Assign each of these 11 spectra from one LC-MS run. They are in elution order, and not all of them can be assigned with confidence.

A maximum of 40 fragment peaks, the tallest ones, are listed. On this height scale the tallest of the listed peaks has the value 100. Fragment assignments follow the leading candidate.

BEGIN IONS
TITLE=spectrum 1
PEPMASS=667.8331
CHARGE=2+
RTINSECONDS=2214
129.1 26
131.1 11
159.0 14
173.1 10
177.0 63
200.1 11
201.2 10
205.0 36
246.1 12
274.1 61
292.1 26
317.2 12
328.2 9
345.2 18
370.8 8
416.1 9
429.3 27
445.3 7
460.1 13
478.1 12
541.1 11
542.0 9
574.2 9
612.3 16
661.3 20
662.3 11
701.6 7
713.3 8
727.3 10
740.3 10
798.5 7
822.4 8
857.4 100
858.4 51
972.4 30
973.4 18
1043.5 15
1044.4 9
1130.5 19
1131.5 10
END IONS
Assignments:
ion	m/z
a2	177.0
b2	205.0
y2	246.1
b3-H2O	274.1
b3	292.1
y3	317.2
b4-H2O	345.2
y8^2	429.3
y4	445.3
b5-H2O	460.1
b5	478.1
y5	574.2
y6	661.3
y6 M+1	662.3
y8	857.4
y8 M+1	858.4
y9	972.4
y9 M+1	973.4
y10	1043.5
y10 M+1	1044.4
y11	1130.5
y11 M+1	1131.5
Peptide call: GFSADPVSEQAKV [firm, 99%]

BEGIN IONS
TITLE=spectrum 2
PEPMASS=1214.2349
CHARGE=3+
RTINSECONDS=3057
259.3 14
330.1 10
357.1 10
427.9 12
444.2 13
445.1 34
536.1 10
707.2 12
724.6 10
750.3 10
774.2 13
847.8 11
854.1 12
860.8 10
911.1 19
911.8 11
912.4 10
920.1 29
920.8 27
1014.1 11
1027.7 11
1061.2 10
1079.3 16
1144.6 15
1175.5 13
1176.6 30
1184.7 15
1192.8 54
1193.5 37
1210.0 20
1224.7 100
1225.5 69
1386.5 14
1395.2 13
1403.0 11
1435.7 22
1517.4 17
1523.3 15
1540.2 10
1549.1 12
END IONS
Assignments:
ion	m/z
b3	259.3
b4	330.1
b5	445.1
b7	707.2
b16^2	847.8
b25^3	911.1
b10	1079.3
b11-NH3	1175.5
b11	1192.8
y22^2	1224.7
y25^2	1403.0
y27^2	1549.1
Peptide call: SGNADVYENEIPGGQYTNLHFQAHSM(ox)GLGNKFK at M+1 [tentative, 40%] or SGNADVYENEIPGGQYTN(deam)LHFQAHSM(ox)GLGNKFK [speculative, 15%] or SGNADVYENEIPGGQYTNLHFQ(deam)AHSM(ox)GLGNKFK [speculative, 10%] or SGNADVYENEIPGGQ(deam)YTNLHFQAHSM(ox)GLGNKFK [speculative, 10%]

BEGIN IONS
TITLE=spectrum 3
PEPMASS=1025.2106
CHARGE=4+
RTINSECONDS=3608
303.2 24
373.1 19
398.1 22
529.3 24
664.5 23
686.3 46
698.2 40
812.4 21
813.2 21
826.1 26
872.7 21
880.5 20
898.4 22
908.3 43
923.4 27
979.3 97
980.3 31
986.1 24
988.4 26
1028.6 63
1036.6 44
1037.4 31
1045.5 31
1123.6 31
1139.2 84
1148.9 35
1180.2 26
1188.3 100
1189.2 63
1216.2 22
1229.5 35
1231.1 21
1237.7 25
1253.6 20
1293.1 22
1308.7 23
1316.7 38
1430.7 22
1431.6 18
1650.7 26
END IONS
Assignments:
ion	m/z
y2	303.2
y6-H3PO4^2	373.1
b8^2	398.1
y4	529.3
b7	698.2
b15^2	813.2
a9	880.5
b9	908.3
y15^2	923.4
y17^2	1028.6
b10	1036.6
b10 M+1	1037.4
b11	1123.6
y20-H3PO4^2	1139.2
y20^2	1188.3
y9	1229.5
y21^2	1237.7
y22-H3PO4^2	1253.6
y22-H2O^2	1293.1
b35^3	1308.7
y11-H3PO4	1316.7
Peptide call: TIGHSSDPLQSEDQEVGFDPLQSDTGKQEEFS(ph)PEKR [fair, 75%] or TIGHSSDPLQSEDQEVGFDPLQS(ph)DTGKQEEFSPEKR [speculative, 5%]

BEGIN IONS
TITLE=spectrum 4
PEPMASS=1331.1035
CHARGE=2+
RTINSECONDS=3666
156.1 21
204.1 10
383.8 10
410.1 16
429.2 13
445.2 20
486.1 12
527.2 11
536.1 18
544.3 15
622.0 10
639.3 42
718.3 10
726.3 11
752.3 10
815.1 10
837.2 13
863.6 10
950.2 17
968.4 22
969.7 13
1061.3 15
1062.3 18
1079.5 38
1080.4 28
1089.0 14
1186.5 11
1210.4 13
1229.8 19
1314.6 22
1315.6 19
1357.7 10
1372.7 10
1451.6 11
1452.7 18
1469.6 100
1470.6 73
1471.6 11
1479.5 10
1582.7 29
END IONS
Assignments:
ion	m/z
y1	156.1
b5	445.2
b6-NH3	527.2
b6	544.3
y5	639.3
y6	752.3
b9	950.2
b10-H2O	1061.3
b10-NH3	1062.3
b10	1079.5
b10 M+1	1080.4
y12	1372.7
y13-H2O	1451.6
y13-NH3	1452.7
y13	1469.6
y13 M+1	1470.6
y14	1582.7
Peptide call: SGNADVYENEIPGGQYTNLHFQAH [good, 90%]

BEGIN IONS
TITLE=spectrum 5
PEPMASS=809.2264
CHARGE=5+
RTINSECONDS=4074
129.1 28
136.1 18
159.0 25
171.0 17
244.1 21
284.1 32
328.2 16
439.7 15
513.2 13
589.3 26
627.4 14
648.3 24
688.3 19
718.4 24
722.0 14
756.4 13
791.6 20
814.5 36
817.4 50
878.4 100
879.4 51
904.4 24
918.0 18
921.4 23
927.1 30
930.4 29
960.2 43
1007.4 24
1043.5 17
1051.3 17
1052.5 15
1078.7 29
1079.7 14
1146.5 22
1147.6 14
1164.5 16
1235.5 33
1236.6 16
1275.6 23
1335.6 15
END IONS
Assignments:
ion	m/z
y1-H2O	129.1
imm(Y)	136.1
imm(W)	159.0
y2-NH3	244.1
y5	589.3
b6-H2O or b11^2	648.3
y6	688.3
y7	817.4
y8	904.4
b24^3	927.1
b25^3	960.2
y18^2	1043.5
y9	1051.3
b19^2	1078.7
y10-H2O	1146.5
y10-H2O M+1	1147.6
y10	1164.5
Peptide call: TVRDGHELHIHPTSVLYAEKPPNWVLFSEVVQTNK at M+1 [good, 90%]

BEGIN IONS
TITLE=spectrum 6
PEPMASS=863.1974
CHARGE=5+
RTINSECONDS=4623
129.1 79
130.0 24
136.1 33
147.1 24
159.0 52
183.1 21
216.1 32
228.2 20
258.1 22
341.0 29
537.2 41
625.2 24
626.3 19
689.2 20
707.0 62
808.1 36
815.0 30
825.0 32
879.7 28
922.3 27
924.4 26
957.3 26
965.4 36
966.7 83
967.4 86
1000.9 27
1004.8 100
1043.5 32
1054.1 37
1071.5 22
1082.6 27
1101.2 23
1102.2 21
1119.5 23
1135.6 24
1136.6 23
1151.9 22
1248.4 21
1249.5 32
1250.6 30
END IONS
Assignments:
ion	m/z
y1	147.1
imm(W)	159.0
y4	537.2
b10^2	625.2
y6-H2O	689.2
y6	707.0
y7	808.1
b13^2	825.0
y8	922.3
b24^3	966.7
b18^2	1071.5
b27^3	1082.6
y30-H2O^3 or y11-H2O	1135.6
b10	1248.4
Peptide call: WSDDRNDEDDWSKPLAPNDRVEQELFSGSNTGINFEK at M+1 [good, 85%]

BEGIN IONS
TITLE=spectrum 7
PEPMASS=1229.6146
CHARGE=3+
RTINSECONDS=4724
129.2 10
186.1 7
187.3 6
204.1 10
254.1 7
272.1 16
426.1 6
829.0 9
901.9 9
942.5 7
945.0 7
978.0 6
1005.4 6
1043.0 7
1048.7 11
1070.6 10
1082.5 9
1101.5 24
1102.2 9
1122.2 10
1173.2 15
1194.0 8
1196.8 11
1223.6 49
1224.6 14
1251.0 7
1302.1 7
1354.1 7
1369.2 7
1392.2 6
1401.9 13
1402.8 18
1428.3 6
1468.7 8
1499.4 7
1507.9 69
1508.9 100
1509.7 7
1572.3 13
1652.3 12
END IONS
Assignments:
ion	m/z
b3-H2O	254.1
b3	272.1
b17^2	901.9
a10	942.5
b18^2	945.0
b27^3	1005.4
y28^3	1101.5
y30^3	1173.2
y19-H2O^2	1194.0
y31^3	1196.8
precursor-H2O^3	1223.6
b22^2	1251.0
y21^2	1302.1
y23^2	1402.8
y25^2	1508.9
y28^2	1652.3
Peptide call: VATIGTKPDSNTPVYQESYERM(diox)EALVTELKER [speculative, 30%]

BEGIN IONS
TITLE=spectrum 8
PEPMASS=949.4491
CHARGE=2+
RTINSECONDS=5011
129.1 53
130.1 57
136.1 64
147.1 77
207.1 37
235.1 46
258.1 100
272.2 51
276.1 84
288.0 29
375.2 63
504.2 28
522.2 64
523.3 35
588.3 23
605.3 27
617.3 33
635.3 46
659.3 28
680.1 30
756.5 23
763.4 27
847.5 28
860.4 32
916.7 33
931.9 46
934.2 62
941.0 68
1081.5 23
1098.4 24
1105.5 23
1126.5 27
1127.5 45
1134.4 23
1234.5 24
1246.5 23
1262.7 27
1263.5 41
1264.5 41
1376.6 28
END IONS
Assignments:
ion	m/z
y1-H2O	129.1
y1-NH3	130.1
imm(Y)	136.1
y1	147.1
a2	207.1
b2	235.1
y2-H2O	258.1
y2	276.1
y3	375.2
y4-H2O	504.2
y4	522.2
y5-H2O	617.3
y5	635.3
b6	659.3
y7	763.4
y8-NH3	860.4
y10	1081.5
b13-NH3	1246.5
b13	1263.5
b14	1376.6
Peptide call: AYSEALSAFGNGALFVEK + an aluminium ion in place of three protons (+23.958 Da) (site open) [good, 90%]

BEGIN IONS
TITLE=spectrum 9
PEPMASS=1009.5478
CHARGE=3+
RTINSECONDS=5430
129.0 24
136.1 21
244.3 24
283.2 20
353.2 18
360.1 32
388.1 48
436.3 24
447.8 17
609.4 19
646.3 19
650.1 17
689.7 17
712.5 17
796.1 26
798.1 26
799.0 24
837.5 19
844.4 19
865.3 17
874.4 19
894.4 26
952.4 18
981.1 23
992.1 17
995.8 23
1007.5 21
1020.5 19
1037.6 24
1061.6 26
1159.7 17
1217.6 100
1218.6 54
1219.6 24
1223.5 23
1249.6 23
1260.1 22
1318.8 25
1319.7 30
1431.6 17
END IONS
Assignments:
ion	m/z
y1-H2O	129.0
y4	436.3
y8^2	447.8
y11^2	609.4
y8	894.4
y18^2	995.8
y9	1007.5
b9-NH3	1020.5
b9	1037.6
y11	1217.6
y11 M+1	1218.6
y12	1318.8
Peptide call: HTIIKEITTPFDAQLTPIIN(deam)ETISTTK [good, 85%]

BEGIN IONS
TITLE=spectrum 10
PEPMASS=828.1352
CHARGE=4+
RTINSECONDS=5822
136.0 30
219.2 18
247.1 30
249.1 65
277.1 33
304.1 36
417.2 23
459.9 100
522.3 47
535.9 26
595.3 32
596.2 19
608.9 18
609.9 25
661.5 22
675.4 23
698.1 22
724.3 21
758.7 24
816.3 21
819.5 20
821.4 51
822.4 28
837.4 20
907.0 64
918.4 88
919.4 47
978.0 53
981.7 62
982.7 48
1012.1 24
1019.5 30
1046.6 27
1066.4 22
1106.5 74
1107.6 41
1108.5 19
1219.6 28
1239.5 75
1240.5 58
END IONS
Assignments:
ion	m/z
imm(Y)	136.0
a2	249.1
b2	277.1
y8^2	459.9
y4	522.3
b9^2	535.9
y6	724.3
b15^2	816.3
y7	821.4
y7 M+1	822.4
y25^3	907.0
y8	918.4
y8 M+1	919.4
y19^2	981.7
y28^3	1012.1
y9	1019.5
y29^3	1066.4
y10	1106.5
y10 M+1	1107.6
y11	1219.6
Peptide call: IYAEDPDNNFMPGAGPLLHLSTPPSDVFTR and a calcium ion in place of two protons (+37.947 Da), position not fixed by the fragments [tentative, 40%]

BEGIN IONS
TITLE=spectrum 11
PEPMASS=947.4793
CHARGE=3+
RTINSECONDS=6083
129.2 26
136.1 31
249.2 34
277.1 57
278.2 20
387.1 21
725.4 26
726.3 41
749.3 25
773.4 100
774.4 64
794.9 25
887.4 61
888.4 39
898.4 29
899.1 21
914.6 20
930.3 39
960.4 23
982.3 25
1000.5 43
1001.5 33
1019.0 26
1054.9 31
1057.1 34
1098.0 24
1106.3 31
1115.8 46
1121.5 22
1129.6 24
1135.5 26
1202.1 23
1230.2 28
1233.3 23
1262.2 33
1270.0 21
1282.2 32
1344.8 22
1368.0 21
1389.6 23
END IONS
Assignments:
ion	m/z
imm(Y)	136.1
a2	249.2
b2	277.1
y7^2	387.1
b13^2	726.3
y7	773.4
y7 M+1	774.4
y8	887.4
y8 M+1	888.4
y9	1000.5
y9 M+1	1001.5
y10	1129.6
y23^2	1282.2
y12	1389.6
Peptide call: IYVDTSGWGKEVDLFELNPATSLER at M+1 [good, 90%]

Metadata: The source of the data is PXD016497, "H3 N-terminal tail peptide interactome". Sample source (organism): Xenopus laevis. The study asks why the histone variant H3.3, and in particular its serine 31, is required for Xenopus gastrulation. Biotinylated H3.3 N-terminal tail peptides (wild type, S31A, phospho-mimic S31D) were used as baits in pull-downs from interphase or mitotic Xenopus egg extracts to identify proteins attracted or repelled by the S31 change. Conditions of this sample: material: egg extract; extract: biotinylated H3.3 N-terminal tail peptide pull-down, streptavidin beads. Proteins were cut into peptides with trypsin. Acquisition details: instrument Orbitrap Fusion, fragmentation HCD. Fragments were measured at unit resolution, so match them within 0.5 m/z.